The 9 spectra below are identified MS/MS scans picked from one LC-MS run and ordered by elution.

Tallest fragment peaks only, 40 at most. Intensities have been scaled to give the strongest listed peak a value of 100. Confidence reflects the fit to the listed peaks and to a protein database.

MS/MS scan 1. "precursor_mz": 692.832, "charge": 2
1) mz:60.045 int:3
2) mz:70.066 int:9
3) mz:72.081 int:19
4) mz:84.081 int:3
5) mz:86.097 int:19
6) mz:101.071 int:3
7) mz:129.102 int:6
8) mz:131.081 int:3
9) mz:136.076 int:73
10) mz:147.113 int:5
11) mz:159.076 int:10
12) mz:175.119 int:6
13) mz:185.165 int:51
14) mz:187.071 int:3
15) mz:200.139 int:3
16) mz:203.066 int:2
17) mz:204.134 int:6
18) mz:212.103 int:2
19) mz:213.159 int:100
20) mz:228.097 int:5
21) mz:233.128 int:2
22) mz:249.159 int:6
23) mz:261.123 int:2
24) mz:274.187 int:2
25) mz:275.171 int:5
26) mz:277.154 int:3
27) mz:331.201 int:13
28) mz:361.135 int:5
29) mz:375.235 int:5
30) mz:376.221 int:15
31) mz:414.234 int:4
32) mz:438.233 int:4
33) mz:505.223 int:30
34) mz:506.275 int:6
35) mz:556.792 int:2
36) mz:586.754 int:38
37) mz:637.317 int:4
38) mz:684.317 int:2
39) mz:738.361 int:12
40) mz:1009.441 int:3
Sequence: VLYPNDNMYAGK, probability 0.99
Explained peaks:
1) mz:60.045 int:3 <?>
2) mz:70.066 int:9 <Imm-P>
3) mz:72.081 int:19 <Imm-V>
4) mz:84.081 int:3 <Imm-K-NH3>
5) mz:86.097 int:19 <Imm-L/I>
6) mz:101.071 int:3 <?>
7) mz:129.102 int:6 <y1-H2O>
8) mz:131.081 int:3 <?>
9) mz:136.076 int:73 <Imm-Y>
10) mz:147.113 int:5 <y1>
11) mz:159.076 int:10 <?>
12) mz:175.119 int:6 <?>
13) mz:185.165 int:51 <a2>
14) mz:187.071 int:3 <?>
15) mz:200.139 int:3 <?>
16) mz:203.066 int:2 <?>
17) mz:204.134 int:6 <y2>
18) mz:212.103 int:2 <int PN>
19) mz:213.159 int:100 <b2>
20) mz:228.097 int:5 <?>
21) mz:233.128 int:2 <int YP-CO>
22) mz:249.159 int:6 <int LY-CO>
23) mz:261.123 int:2 <int YP>
24) mz:274.187 int:2 <?>
25) mz:275.171 int:5 <y3>
26) mz:277.154 int:3 <int LY>
27) mz:331.201 int:13 <?>
28) mz:361.135 int:5 <?>
29) mz:375.235 int:5 <?>
30) mz:376.221 int:15 <b3>
31) mz:414.234 int:4 <?>
32) mz:438.233 int:4 <y4>
33) mz:505.223 int:30 <y9(2+)>
34) mz:506.275 int:6 <?>
35) mz:556.792 int:2 <?>
36) mz:586.754 int:38 <y10(2+)>
37) mz:637.317 int:4 <?>
38) mz:684.317 int:2 <prec-NH3(2+)>
39) mz:738.361 int:12 <?>
40) mz:1009.441 int:3 <y9>

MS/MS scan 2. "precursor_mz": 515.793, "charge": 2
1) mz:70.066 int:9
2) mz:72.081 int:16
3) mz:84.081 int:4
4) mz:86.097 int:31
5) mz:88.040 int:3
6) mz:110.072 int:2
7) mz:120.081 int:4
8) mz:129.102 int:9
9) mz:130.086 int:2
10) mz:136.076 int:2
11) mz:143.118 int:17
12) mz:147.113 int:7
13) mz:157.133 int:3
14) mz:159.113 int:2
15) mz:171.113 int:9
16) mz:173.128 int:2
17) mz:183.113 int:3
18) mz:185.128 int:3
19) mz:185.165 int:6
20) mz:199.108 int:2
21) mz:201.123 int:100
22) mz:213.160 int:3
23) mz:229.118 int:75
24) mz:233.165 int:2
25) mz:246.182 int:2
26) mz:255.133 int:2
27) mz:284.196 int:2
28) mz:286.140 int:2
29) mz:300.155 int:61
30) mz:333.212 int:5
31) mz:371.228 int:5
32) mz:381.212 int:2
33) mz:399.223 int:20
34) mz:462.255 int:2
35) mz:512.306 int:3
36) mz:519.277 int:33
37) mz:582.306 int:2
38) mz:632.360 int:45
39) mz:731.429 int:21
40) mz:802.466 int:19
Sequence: DLAVLGESVK, probability 0.99
Explained peaks:
1) mz:70.066 int:9 <?>
2) mz:72.081 int:16 <Imm-V>
3) mz:84.081 int:4 <Imm-K-NH3>
4) mz:86.097 int:31 <Imm-L/I>
5) mz:88.040 int:3 <a1>
6) mz:110.072 int:2 <?>
7) mz:120.081 int:4 <?>
8) mz:129.102 int:9 <y1-H2O>
9) mz:130.086 int:2 <y1-NH3>
10) mz:136.076 int:2 <?>
11) mz:143.118 int:17 <int AV-CO>
12) mz:147.113 int:7 <y1>
13) mz:157.133 int:3 <int LA-CO>
14) mz:159.113 int:2 <?>
15) mz:171.113 int:9 <int AV>
16) mz:173.128 int:2 <?>
17) mz:183.113 int:3 <?>
18) mz:185.128 int:3 <int LA>
19) mz:185.165 int:6 <int VL-CO>
20) mz:199.108 int:2 <?>
21) mz:201.123 int:100 <a2>
22) mz:213.160 int:3 <int VL>
23) mz:229.118 int:75 <b2>
24) mz:233.165 int:2 <?>
25) mz:246.182 int:2 <y2>
26) mz:255.133 int:2 <?>
27) mz:284.196 int:2 <int LAV>
28) mz:286.140 int:2 <?>
29) mz:300.155 int:61 <b3>
30) mz:333.212 int:5 <y3>
31) mz:371.228 int:5 <a4>
32) mz:381.212 int:2 <b4-H2O>
33) mz:399.223 int:20 <b4>
34) mz:462.255 int:2 <y4>
35) mz:512.306 int:3 <b5>
36) mz:519.277 int:33 <y5>
37) mz:582.306 int:2 <?>
38) mz:632.360 int:45 <y6>
39) mz:731.429 int:21 <y7>
40) mz:802.466 int:19 <y8>

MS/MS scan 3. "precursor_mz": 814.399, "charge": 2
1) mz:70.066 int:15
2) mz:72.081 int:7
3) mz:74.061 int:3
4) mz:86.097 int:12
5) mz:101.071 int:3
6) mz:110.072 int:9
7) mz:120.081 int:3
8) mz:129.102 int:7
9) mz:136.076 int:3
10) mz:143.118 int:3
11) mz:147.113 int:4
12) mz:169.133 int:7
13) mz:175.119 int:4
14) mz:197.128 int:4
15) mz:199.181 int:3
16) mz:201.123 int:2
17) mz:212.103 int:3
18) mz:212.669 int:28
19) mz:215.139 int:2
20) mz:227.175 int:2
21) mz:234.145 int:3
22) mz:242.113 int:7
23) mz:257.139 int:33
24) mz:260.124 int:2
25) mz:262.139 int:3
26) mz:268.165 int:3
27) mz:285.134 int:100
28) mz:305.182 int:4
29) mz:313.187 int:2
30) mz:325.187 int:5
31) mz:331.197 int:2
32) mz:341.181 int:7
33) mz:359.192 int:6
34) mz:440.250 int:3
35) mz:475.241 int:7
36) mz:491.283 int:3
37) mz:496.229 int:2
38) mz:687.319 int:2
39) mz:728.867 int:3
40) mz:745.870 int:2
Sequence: HFPNPNAMLDSVASK, probability 0.99
Explained peaks:
1) mz:70.066 int:15 <Imm-P>
2) mz:72.081 int:7 <Imm-V>
3) mz:74.061 int:3 <?>
4) mz:86.097 int:12 <Imm-L/I>
5) mz:101.071 int:3 <?>
6) mz:110.072 int:9 <Imm-H>
7) mz:120.081 int:3 <Imm-F>
8) mz:129.102 int:7 <y1-H2O>
9) mz:136.076 int:3 <?>
10) mz:143.118 int:3 <?>
11) mz:147.113 int:4 <y1>
12) mz:169.133 int:7 <?>
13) mz:175.119 int:4 <?>
14) mz:197.128 int:4 <?>
15) mz:199.181 int:3 <?>
16) mz:201.123 int:2 <?>
17) mz:212.103 int:3 <int PN>
18) mz:212.669 int:28 <?>
19) mz:215.139 int:2 <?>
20) mz:227.175 int:2 <?>
21) mz:234.145 int:3 <y2>
22) mz:242.113 int:7 <?>
23) mz:257.139 int:33 <a2>
24) mz:260.124 int:2 <?>
25) mz:262.139 int:3 <?>
26) mz:268.165 int:3 <?>
27) mz:285.134 int:100 <b2>
28) mz:305.182 int:4 <y3>
29) mz:313.187 int:2 <?>
30) mz:325.187 int:5 <?>
31) mz:331.197 int:2 <?>
32) mz:341.181 int:7 <?>
33) mz:359.192 int:6 <?>
34) mz:440.250 int:3 <?>
35) mz:475.241 int:7 <?>
36) mz:491.283 int:3 <y5>
37) mz:496.229 int:2 <b4>
38) mz:687.319 int:2 <?>
39) mz:728.867 int:3 <?>
40) mz:745.870 int:2 <y14(2+)>

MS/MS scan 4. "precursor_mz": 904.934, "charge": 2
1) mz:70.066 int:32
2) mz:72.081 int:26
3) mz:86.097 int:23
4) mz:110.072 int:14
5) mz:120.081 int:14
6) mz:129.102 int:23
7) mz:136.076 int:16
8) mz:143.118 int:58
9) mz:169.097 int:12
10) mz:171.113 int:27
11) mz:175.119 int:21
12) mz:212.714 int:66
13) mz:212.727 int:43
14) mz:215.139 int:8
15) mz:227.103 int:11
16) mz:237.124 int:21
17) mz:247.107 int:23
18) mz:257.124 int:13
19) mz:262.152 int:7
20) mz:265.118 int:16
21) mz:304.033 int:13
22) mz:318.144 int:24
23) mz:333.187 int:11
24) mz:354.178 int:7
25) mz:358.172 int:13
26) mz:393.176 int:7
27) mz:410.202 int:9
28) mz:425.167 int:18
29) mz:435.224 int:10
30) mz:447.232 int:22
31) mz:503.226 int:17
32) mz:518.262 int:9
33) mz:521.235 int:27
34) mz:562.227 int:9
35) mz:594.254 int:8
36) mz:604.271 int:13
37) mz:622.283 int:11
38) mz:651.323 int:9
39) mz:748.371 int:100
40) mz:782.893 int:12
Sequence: YTAGQTYLYPGFNASR, probability 0.99
Explained peaks:
1) mz:70.066 int:32 <Imm-P>
2) mz:72.081 int:26 <?>
3) mz:86.097 int:23 <Imm-L/I>
4) mz:110.072 int:14 <?>
5) mz:120.081 int:14 <Imm-F>
6) mz:129.102 int:23 <?>
7) mz:136.076 int:16 <Imm-Y>
8) mz:143.118 int:58 <?>
9) mz:169.097 int:12 <?>
10) mz:171.113 int:27 <?>
11) mz:175.119 int:21 <y1>
12) mz:212.714 int:66 <?>
13) mz:212.727 int:43 <?>
14) mz:215.139 int:8 <?>
15) mz:227.103 int:11 <?>
16) mz:237.124 int:21 <a2>
17) mz:247.107 int:23 <b2-H2O>
18) mz:257.124 int:13 <int AGQ>
19) mz:262.152 int:7 <y2>
20) mz:265.118 int:16 <b2>
21) mz:304.033 int:13 <?>
22) mz:318.144 int:24 <b3-H2O>
23) mz:333.187 int:11 <y3>
24) mz:354.178 int:7 <?>
25) mz:358.172 int:13 <int TAGQ>
26) mz:393.176 int:7 <b4>
27) mz:410.202 int:9 <?>
28) mz:425.167 int:18 <?>
29) mz:435.224 int:10 <?>
30) mz:447.232 int:22 <y4>
31) mz:503.226 int:17 <b5-H2O>
32) mz:518.262 int:9 <?>
33) mz:521.235 int:27 <b5>
34) mz:562.227 int:9 <?>
35) mz:594.254 int:8 <?>
36) mz:604.271 int:13 <b6-H2O>
37) mz:622.283 int:11 <b6>
38) mz:651.323 int:9 <y6>
39) mz:748.371 int:100 <y7>
40) mz:782.893 int:12 <?>

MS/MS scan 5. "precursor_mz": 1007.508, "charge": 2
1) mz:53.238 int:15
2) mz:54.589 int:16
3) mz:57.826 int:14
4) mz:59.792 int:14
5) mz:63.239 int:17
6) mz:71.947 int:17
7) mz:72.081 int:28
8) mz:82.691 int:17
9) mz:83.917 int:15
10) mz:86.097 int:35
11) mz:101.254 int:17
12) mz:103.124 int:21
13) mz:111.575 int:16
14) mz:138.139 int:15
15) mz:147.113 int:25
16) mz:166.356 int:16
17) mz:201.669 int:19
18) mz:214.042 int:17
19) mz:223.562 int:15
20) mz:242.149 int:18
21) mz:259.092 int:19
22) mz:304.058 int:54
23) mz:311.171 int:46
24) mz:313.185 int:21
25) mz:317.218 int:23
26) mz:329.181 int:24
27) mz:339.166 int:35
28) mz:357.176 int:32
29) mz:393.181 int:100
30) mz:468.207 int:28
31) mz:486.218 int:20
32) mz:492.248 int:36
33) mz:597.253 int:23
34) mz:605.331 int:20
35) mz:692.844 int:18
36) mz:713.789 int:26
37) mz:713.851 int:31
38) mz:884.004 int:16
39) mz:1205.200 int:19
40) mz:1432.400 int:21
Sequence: EAGVEEVQLDEPILVMDK, probability 0.90
Explained peaks:
1) mz:53.238 int:15 <?>
2) mz:54.589 int:16 <?>
3) mz:57.826 int:14 <?>
4) mz:59.792 int:14 <?>
5) mz:63.239 int:17 <?>
6) mz:71.947 int:17 <?>
7) mz:72.081 int:28 <Imm-V>
8) mz:82.691 int:17 <?>
9) mz:83.917 int:15 <?>
10) mz:86.097 int:35 <Imm-L/I>
11) mz:101.254 int:17 <?>
12) mz:103.124 int:21 <?>
13) mz:111.575 int:16 <?>
14) mz:138.139 int:15 <?>
15) mz:147.113 int:25 <y1>
16) mz:166.356 int:16 <?>
17) mz:201.669 int:19 <?>
18) mz:214.042 int:17 <?>
19) mz:223.562 int:15 <?>
20) mz:242.149 int:18 <?>
21) mz:259.092 int:19 <?>
22) mz:304.058 int:54 <?>
23) mz:311.171 int:46 <?>
24) mz:313.185 int:21 <?>
25) mz:317.218 int:23 <?>
26) mz:329.181 int:24 <a4>
27) mz:339.166 int:35 <b4-H2O>
28) mz:357.176 int:32 <b4>
29) mz:393.181 int:100 <y3>
30) mz:468.207 int:28 <b5-H2O>
31) mz:486.218 int:20 <b5>
32) mz:492.248 int:36 <y4>
33) mz:597.253 int:23 <b6-H2O>
34) mz:605.331 int:20 <y5>
35) mz:692.844 int:18 <?>
36) mz:713.789 int:26 <?>
37) mz:713.851 int:31 <?>
38) mz:884.004 int:16 <?>
39) mz:1205.200 int:19 <?>
40) mz:1432.400 int:21 <?>

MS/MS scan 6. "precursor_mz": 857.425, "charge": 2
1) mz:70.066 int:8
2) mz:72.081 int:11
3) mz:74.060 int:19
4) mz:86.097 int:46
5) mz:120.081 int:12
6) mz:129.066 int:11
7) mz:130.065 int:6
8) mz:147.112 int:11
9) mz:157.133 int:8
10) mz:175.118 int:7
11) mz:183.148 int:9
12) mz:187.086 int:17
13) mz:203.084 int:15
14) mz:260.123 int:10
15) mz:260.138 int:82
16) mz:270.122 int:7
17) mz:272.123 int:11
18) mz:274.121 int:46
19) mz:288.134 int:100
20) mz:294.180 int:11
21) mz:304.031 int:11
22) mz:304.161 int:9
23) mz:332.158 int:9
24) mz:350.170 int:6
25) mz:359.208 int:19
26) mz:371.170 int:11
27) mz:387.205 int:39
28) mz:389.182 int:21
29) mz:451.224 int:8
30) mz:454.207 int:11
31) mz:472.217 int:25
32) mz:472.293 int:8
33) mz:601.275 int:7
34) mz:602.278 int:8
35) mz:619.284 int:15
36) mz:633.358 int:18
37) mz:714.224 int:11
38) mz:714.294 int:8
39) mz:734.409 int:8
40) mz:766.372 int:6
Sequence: TWTTFIDDTPELFK, probability 0.90
Explained peaks:
1) mz:70.066 int:8 <Imm-P>
2) mz:72.081 int:11 <?>
3) mz:74.060 int:19 <a1>
4) mz:86.097 int:46 <Imm-L/I>
5) mz:120.081 int:12 <Imm-F>
6) mz:129.066 int:11 <?>
7) mz:130.065 int:6 <?>
8) mz:147.112 int:11 <y1>
9) mz:157.133 int:8 <?>
10) mz:175.118 int:7 <?>
11) mz:183.148 int:9 <?>
12) mz:187.086 int:17 <?>
13) mz:203.084 int:15 <?>
14) mz:260.123 int:10 <?>
15) mz:260.138 int:82 <a2>
16) mz:270.122 int:7 <b2-H2O>
17) mz:272.123 int:11 <?>
18) mz:274.121 int:46 <?>
19) mz:288.134 int:100 <b2>
20) mz:294.180 int:11 <y2>
21) mz:304.031 int:11 <?>
22) mz:304.161 int:9 <?>
23) mz:332.158 int:9 <int TTF-H2O>
24) mz:350.170 int:6 <int TTF>
25) mz:359.208 int:19 <?>
26) mz:371.170 int:11 <b3-H2O>
27) mz:387.205 int:39 <?>
28) mz:389.182 int:21 <b3>
29) mz:451.224 int:8 <?>
30) mz:454.207 int:11 <?>
31) mz:472.217 int:25 <b4-H2O>
32) mz:472.293 int:8 <?>
33) mz:601.275 int:7 <?>
34) mz:602.278 int:8 <?>
35) mz:619.284 int:15 <b5-H2O>
36) mz:633.358 int:18 <y5>
37) mz:714.224 int:11 <?>
38) mz:714.294 int:8 <?>
39) mz:734.409 int:8 <y6>
40) mz:766.372 int:6 <?>

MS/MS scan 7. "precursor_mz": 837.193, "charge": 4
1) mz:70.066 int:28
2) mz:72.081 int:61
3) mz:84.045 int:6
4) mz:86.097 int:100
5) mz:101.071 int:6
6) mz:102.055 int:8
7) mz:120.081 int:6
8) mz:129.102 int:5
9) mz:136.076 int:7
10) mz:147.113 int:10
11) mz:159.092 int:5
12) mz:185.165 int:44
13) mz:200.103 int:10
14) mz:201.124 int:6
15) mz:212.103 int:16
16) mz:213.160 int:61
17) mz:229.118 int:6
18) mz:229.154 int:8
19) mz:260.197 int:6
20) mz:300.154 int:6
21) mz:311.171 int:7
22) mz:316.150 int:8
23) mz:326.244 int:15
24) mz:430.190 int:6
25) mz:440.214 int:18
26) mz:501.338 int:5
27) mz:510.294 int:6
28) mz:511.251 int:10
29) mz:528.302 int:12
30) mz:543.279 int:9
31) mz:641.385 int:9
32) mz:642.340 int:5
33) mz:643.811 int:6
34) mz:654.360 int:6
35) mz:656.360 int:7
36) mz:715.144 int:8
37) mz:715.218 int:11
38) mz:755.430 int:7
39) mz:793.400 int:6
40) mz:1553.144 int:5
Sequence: LVISDINLPNVEAAAQLINAHFPEC[Carbamidomethyl]DAVAIK, probability 0.90
Explained peaks:
1) mz:70.066 int:28 <Imm-P>
2) mz:72.081 int:61 <Imm-V>
3) mz:84.045 int:6 <Imm-E-H2O>
4) mz:86.097 int:100 <Imm-L/I>
5) mz:101.071 int:6 <Imm-Q>
6) mz:102.055 int:8 <Imm-E>
7) mz:120.081 int:6 <Imm-F>
8) mz:129.102 int:5 <y1-H2O>
9) mz:136.076 int:7 <?>
10) mz:147.113 int:10 <y1>
11) mz:159.092 int:5 <?>
12) mz:185.165 int:44 <a2>
13) mz:200.103 int:10 <int AQ>
14) mz:201.124 int:6 <int IS>
15) mz:212.103 int:16 <int PN>
16) mz:213.160 int:61 <b2>
17) mz:229.118 int:6 <int DI>
18) mz:229.154 int:8 <?>
19) mz:260.197 int:6 <y2>
20) mz:300.154 int:6 <int VEA>
21) mz:311.171 int:7 <int PNV>
22) mz:316.150 int:8 <int ISD>
23) mz:326.244 int:15 <b3>
24) mz:430.190 int:6 <int SDIN>
25) mz:440.214 int:18 <int PNVE>
26) mz:501.338 int:5 <y5>
27) mz:510.294 int:6 <b5-H2O>
28) mz:511.251 int:10 <int PNVEA>
29) mz:528.302 int:12 <b5>
30) mz:543.279 int:9 <?>
31) mz:641.385 int:9 <b6>
32) mz:642.340 int:5 <?>
33) mz:643.811 int:6 <y11(2+)>
34) mz:654.360 int:6 <?>
35) mz:656.360 int:7 <?>
36) mz:715.144 int:8 <?>
37) mz:715.218 int:11 <?>
38) mz:755.430 int:7 <b7>
39) mz:793.400 int:6 <?>
40) mz:1553.144 int:5 <?>

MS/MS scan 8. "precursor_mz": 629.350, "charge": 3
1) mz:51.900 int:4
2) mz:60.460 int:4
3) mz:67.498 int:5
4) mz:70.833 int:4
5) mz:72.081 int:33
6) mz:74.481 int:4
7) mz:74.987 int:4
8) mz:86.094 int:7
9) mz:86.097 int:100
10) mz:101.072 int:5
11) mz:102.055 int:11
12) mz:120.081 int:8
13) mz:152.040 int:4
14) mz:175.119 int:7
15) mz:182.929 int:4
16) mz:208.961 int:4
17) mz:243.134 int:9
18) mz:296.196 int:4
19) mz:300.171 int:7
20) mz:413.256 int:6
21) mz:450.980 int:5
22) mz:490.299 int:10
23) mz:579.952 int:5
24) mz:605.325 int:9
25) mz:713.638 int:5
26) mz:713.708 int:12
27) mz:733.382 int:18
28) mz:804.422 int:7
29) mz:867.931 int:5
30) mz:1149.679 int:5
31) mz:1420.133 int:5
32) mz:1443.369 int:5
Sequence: LWLVQSLLEAGADTTIR, probability 0.90
Explained peaks:
1) mz:51.900 int:4 <?>
2) mz:60.460 int:4 <?>
3) mz:67.498 int:5 <?>
4) mz:70.833 int:4 <?>
5) mz:72.081 int:33 <Imm-V>
6) mz:74.481 int:4 <?>
7) mz:74.987 int:4 <?>
8) mz:86.094 int:7 <?>
9) mz:86.097 int:100 <Imm-L/I>
10) mz:101.072 int:5 <Imm-Q>
11) mz:102.055 int:11 <Imm-E>
12) mz:120.081 int:8 <?>
13) mz:152.040 int:4 <?>
14) mz:175.119 int:7 <y1>
15) mz:182.929 int:4 <?>
16) mz:208.961 int:4 <?>
17) mz:243.134 int:9 <int LE>
18) mz:296.196 int:4 <?>
19) mz:300.171 int:7 <b2>
20) mz:413.256 int:6 <b3>
21) mz:450.980 int:5 <?>
22) mz:490.299 int:10 <y4>
23) mz:579.952 int:5 <?>
24) mz:605.325 int:9 <y5>
25) mz:713.638 int:5 <?>
26) mz:713.708 int:12 <?>
27) mz:733.382 int:18 <y7>
28) mz:804.422 int:7 <y8>
29) mz:867.931 int:5 <?>
30) mz:1149.679 int:5 <?>
31) mz:1420.133 int:5 <?>
32) mz:1443.369 int:5 <?>

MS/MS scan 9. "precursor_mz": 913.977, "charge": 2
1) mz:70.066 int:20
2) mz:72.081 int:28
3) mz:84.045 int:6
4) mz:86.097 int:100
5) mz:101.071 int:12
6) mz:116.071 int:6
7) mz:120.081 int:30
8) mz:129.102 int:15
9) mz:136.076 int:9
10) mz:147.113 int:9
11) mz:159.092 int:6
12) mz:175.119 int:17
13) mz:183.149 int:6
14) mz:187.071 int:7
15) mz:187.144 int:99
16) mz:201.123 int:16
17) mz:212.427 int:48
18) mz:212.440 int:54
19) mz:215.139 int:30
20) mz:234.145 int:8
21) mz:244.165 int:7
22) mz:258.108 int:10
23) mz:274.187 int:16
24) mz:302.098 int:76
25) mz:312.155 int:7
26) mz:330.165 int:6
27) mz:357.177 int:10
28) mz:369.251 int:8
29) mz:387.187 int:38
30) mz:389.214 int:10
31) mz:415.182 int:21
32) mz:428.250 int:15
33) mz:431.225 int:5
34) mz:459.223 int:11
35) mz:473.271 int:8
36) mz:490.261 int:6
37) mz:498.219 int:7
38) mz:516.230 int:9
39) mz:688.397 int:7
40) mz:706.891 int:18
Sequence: GEDIPADLQSIVDSVLR, probability 0.90
Explained peaks:
1) mz:70.066 int:20 <Imm-P>
2) mz:72.081 int:28 <Imm-V>
3) mz:84.045 int:6 <Imm-E-H2O>
4) mz:86.097 int:100 <Imm-L/I>
5) mz:101.071 int:12 <Imm-Q>
6) mz:116.071 int:6 <?>
7) mz:120.081 int:30 <?>
8) mz:129.102 int:15 <?>
9) mz:136.076 int:9 <?>
10) mz:147.113 int:9 <?>
11) mz:159.092 int:6 <?>
12) mz:175.119 int:17 <y1>
13) mz:183.149 int:6 <?>
14) mz:187.071 int:7 <b2>
15) mz:187.144 int:99 <?>
16) mz:201.123 int:16 <?>
17) mz:212.427 int:48 <?>
18) mz:212.440 int:54 <?>
19) mz:215.139 int:30 <?>
20) mz:234.145 int:8 <?>
21) mz:244.165 int:7 <?>
22) mz:258.108 int:10 <?>
23) mz:274.187 int:16 <?>
24) mz:302.098 int:76 <b3>
25) mz:312.155 int:7 <?>
26) mz:330.165 int:6 <?>
27) mz:357.177 int:10 <int DLQ>
28) mz:369.251 int:8 <?>
29) mz:387.187 int:38 <a4>
30) mz:389.214 int:10 <?>
31) mz:415.182 int:21 <b4>
32) mz:428.250 int:15 <int QSIV>
33) mz:431.225 int:5 <?>
34) mz:459.223 int:11 <?>
35) mz:473.271 int:8 <?>
36) mz:490.261 int:6 <?>
37) mz:498.219 int:7 <?>
38) mz:516.230 int:9 <?>
39) mz:688.397 int:7 <y6>
40) mz:706.891 int:18 <y13(2+)>

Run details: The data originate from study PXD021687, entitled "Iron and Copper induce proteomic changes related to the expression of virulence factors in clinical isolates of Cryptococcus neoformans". Source species: Cryptococcus neoformans VNI. Digestion: trypsin. Analysis was carried out on Q Exactive HF.